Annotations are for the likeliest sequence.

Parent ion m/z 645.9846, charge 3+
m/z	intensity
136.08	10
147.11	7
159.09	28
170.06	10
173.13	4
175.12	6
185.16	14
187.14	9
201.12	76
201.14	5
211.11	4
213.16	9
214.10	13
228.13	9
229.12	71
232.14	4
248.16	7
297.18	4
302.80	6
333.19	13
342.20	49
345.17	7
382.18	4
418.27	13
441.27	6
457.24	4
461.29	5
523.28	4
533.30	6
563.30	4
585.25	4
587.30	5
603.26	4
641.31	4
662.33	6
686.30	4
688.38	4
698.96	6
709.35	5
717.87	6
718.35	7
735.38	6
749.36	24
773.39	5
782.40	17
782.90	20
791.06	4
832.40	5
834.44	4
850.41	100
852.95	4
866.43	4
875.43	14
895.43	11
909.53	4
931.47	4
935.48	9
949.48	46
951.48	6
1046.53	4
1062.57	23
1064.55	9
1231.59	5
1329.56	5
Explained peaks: 147.11 -> y1 +K, 333.19 -> y2 +W, 461.29 -> y3 +K, 717.87 -> y11²⁺, 782.40 -> y12²⁺ +E, 875.43 -> y13²⁺ +W, 895.43 -> b13²⁺, 709.35 -> y11-NH3²⁺, 773.39 -> y12-H2O²⁺, 866.43 -> y13-H2O²⁺, 345.17 -> a2, 136.08 -> Imm-Y, 159.09 -> Imm-W, 782.90 -> y12²⁺+i
First choice: WWEEERYPEGIKWK
Confidence: 0.90
Alternative assignments: none found
Mods: none
Monoisotopic mass: 1934.9315 Da
Protein: DNA topoisomerase 1 (Top1, Q04750)
Protein positions: 207-220
Protein's organism: Mus musculus
Residues whose order the peaks leave open: E4-I11
Probable co-eluting peptide: DILVTSEDGITK [z=2] - 229.12 -> b2, 248.16 -> y2, 342.20 -> b3, 418.27 -> y4, 441.27 -> b4, 533.30 -> y5, 662.33 -> y6, 850.41 -> y8, 949.48 -> y9, 1062.57 -> y10

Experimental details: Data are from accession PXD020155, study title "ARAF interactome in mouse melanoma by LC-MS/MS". Organism: Mus musculus. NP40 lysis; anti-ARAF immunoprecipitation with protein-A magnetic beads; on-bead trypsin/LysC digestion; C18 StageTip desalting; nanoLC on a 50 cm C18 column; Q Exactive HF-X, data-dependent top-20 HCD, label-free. Experimental condition: strain: NRAS-mutated mouse melanoma cells; material: cultured melanoma cells; medium: HAM F-12 with 10% fetal bovine serum; extract: anti-ARAF immunoprecipitation, on-bead tryptic digest. Protease: trypsin. The instrument in this experiment was Q Exactive HF-X; ions were fragmented by HCD.